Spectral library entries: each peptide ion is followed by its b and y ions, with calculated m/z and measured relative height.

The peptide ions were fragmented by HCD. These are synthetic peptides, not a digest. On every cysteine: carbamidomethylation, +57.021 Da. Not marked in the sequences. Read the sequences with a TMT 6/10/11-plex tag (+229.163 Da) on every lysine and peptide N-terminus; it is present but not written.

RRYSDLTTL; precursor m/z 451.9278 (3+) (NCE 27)
132.10 | 0.774 y1
233.15 | 0.581 y2
271.69 | 0.011 b2++
334.20 | 0.011 y3
396.74 | 0.011 b4++
447.28 | 0.021 y4
454.25 | 0.968 b5++
510.79 | 0.280 b6++
561.32 | 1.000 b7++
611.84 | 0.957 b8++

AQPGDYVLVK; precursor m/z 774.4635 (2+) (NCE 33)
301.21 | 0.500 b1
376.28 | 0.510 y1
429.27 | 1.000 b2
475.34 | 0.280 y2
583.34 | 0.040 b4
588.43 | 0.310 y3
698.37 | 0.540 b5
850.56 | 0.370 y5
861.43 | 0.180 b6
960.50 | 0.250 b7
965.59 | 0.050 y6
1022.61 | 0.070 y7
1073.58 | 0.200 b8
1119.66 | 0.790 y8
1172.65 | 0.160 b9
1247.72 | 0.060 y9

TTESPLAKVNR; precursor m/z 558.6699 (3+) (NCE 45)
175.12 | 0.870 y1
289.16 | 0.150 y2
331.22 | 0.370 b1
373.25 | 0.030 y4++
388.23 | 0.230 y3
408.77 | 0.050 y5++
432.27 | 0.310 b2
465.31 | 0.020 y6++
513.83 | 0.220 y7++
557.35 | 0.180 y8++
561.31 | 0.850 b3
621.87 | 0.060 y9++
643.89 | 0.170 b8++
648.34 | 1.000 b4
672.40 | 0.120 y10++
693.42 | 0.030 b9++
745.39 | 0.020 b5
745.49 | 0.050 y4
750.45 | 0.100 b10++
816.53 | 0.150 y5
858.48 | 0.190 b6
1026.66 | 0.280 y7
1113.69 | 0.140 y8
1242.74 | 0.060 y9

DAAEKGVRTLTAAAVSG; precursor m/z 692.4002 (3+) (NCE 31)
163.07 | 0.391 y2
262.14 | 0.078 y3
345.20 | 0.047 b1
416.23 | 0.016 b2
487.29 | 0.016 b5++
616.31 | 0.031 b4
643.39 | 0.016 b8++
730.44 | 0.031 y13++
800.97 | 0.031 b11++
830.48 | 0.031 y15++
836.49 | 0.109 b12++
866.00 | 0.031 y16++
872.01 | 0.422 b13++
907.53 | 1.000 b14++
957.06 | 0.250 b15++

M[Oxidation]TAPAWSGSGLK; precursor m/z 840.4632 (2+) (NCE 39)
376.28 | 1.000 y1
377.21 | 0.310 b1
478.25 | 0.290 b2
489.36 | 0.190 y2
546.38 | 0.400 y3
549.29 | 0.260 b3
566.32 | 0.050 y9++
601.84 | 0.010 y10++
633.41 | 0.210 y4
646.34 | 0.020 b4
690.43 | 0.440 y5
777.47 | 0.580 y6
903.46 | 0.020 b6
963.55 | 0.260 y7
990.49 | 0.010 b7
1034.58 | 0.100 y8
1131.64 | 0.620 y9
1202.67 | 0.260 y10
1303.72 | 0.090 y11

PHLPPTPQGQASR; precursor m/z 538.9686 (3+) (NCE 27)
175.12 | 0.010 y1
232.64 | 0.030 b2++
289.19 | 0.100 b3++
337.71 | 0.130 b4++
372.19 | 0.370 y7++
386.24 | 0.010 b5++
436.76 | 0.180 b6++
464.28 | 0.160 b2
471.24 | 0.030 y9++
518.27 | 0.100 y5
519.77 | 1.000 y10++
577.37 | 0.620 b3
646.33 | 0.040 y6
743.38 | 0.320 y7
844.43 | 0.030 y8
872.52 | 0.080 b6
941.48 | 0.090 y9
1038.53 | 0.030 y10

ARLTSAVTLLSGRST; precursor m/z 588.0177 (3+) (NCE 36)
120.07 | 0.072 y1
207.10 | 0.103 y2
229.16 | 0.175 b2++
285.70 | 0.021 b3++
301.21 | 0.021 b1
310.67 | 0.031 y6++
336.22 | 0.052 b4++
363.20 | 0.021 y3
367.21 | 0.010 y7++
379.74 | 0.155 b5++
415.26 | 0.485 b6++
417.74 | 0.010 y8++
420.22 | 0.206 y4
457.31 | 0.021 b2
464.79 | 0.577 b7++
507.25 | 0.907 y5
515.32 | 1.000 b8++
571.86 | 0.835 b9++
620.34 | 0.969 y6
628.40 | 0.320 b10++
671.92 | 0.113 b11++
700.43 | 0.041 b12++
733.42 | 0.474 y7
758.47 | 0.041 b5
829.51 | 0.155 b6
834.47 | 0.526 y8
928.58 | 0.103 b7
933.54 | 0.103 y9
1004.57 | 0.041 y10
1029.63 | 0.134 b8
1091.61 | 0.031 y11
1142.71 | 0.062 b9
1192.65 | 0.031 y12
1305.74 | 0.010 y13

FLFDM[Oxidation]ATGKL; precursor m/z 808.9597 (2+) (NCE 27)
377.24 | 0.420 b1
490.32 | 0.440 b2
546.38 | 0.180 y3
620.84 | 0.030 y9++
637.39 | 0.220 b3
647.43 | 0.140 y4
718.47 | 0.130 y5
743.41 | 0.610 b9++
752.42 | 1.000 b4
865.50 | 0.390 y6
899.45 | 0.040 b5
970.49 | 0.040 b6
980.53 | 0.100 y7
1071.54 | 0.030 b7
1127.60 | 0.110 y8
1240.68 | 0.100 y9

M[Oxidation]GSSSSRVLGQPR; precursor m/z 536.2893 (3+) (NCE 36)
175.12 | 0.330 y1
272.17 | 0.180 y2
285.67 | 0.030 y5++
377.21 | 0.040 b1
400.23 | 0.070 y3
413.26 | 0.050 y7++
434.23 | 0.040 b2
456.77 | 0.090 y8++
457.25 | 0.670 y4
469.73 | 0.120 b7++
500.29 | 0.220 y9++
519.27 | 0.030 b8++
521.26 | 0.080 b3
543.80 | 0.340 y10++
570.34 | 0.580 y5
575.81 | 0.050 b9++
587.32 | 0.140 y11++
604.32 | 0.110 b10++
608.29 | 0.070 b4
615.83 | 1.000 y12++
668.35 | 0.250 b11++
669.40 | 0.510 y6
716.87 | 0.040 b12++
782.36 | 0.040 b6

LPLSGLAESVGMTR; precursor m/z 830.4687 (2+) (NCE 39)
175.12 | 0.170 y1
276.17 | 0.020 y2
343.25 | 0.860 b1
407.21 | 0.020 y3
464.23 | 0.060 y4
553.39 | 0.070 b3
563.30 | 0.040 y5
640.42 | 0.040 b4
650.33 | 0.260 y6
659.35 | 0.020 y13++
697.44 | 0.090 b5
779.37 | 0.050 y7
810.53 | 0.080 b6
850.41 | 0.100 y8
881.57 | 0.040 b7
963.49 | 0.030 y9
1010.61 | 0.050 b8
1020.51 | 0.100 y10
1097.64 | 0.050 b9
1107.55 | 0.190 y11
1220.63 | 0.070 y12
1253.73 | 0.020 b11
1317.68 | 1.000 y13
1485.82 | 0.020 b13

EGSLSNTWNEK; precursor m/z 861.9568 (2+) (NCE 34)
359.21 | 0.667 b1
376.28 | 1.000 y1
416.23 | 0.167 b2
503.27 | 0.500 b3
505.32 | 0.333 y2
616.35 | 0.500 b4
619.36 | 0.500 y3
703.38 | 0.333 b5
805.44 | 0.500 y4
817.43 | 0.333 b6
906.49 | 0.333 y5
918.47 | 0.333 b7
1020.53 | 0.333 y6
1107.56 | 0.500 y7
1220.65 | 0.333 y8
1347.64 | 0.333 b10
1364.70 | 0.333 y10

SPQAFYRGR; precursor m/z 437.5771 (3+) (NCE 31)
175.12 | 0.560 y1
232.14 | 0.210 y2
276.16 | 0.100 y4++
317.20 | 0.540 b1
349.69 | 0.080 y5++
385.21 | 0.080 y6++
497.76 | 1.000 y8++
540.30 | 0.130 b7++
542.31 | 0.740 b3
551.30 | 0.130 y4
568.81 | 0.240 b8++
613.35 | 0.680 b4
698.37 | 0.090 y5
760.42 | 0.170 b5
769.41 | 0.090 y6
923.48 | 0.040 b6

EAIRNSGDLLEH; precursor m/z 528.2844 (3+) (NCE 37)
156.08 | 0.720 y1
285.12 | 0.070 y2
350.22 | 0.030 b4++
359.21 | 0.020 b1
398.20 | 0.020 y3
407.24 | 0.020 b5++
430.25 | 0.040 b2
511.29 | 0.020 y4
536.78 | 1.000 b8++
543.33 | 0.030 b3
593.32 | 0.420 b9++
649.87 | 0.380 b10++
714.39 | 0.460 b11++
1072.56 | 0.040 b8
1185.64 | 0.030 b9